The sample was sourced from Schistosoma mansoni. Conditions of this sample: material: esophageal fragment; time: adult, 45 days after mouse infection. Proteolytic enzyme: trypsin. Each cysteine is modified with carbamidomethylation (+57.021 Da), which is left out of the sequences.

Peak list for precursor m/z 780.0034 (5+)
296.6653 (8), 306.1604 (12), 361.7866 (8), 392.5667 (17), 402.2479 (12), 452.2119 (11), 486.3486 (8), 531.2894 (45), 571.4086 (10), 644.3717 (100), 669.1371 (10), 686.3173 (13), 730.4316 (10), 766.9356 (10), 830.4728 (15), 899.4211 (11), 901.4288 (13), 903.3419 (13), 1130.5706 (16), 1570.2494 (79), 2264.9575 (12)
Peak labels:
644.3717,y5
531.2894,y4
1130.5706,y10
830.4728,y7
686.3173,b6
402.2479,y3
899.4211,b8
730.4316,internal PPKFFL
Ranking:
1) KDDAQQVNPPKFFLIEDMANLTHLNDASVLENLR (confidence 0.60)
Measured neutral mass: 3894.981 Da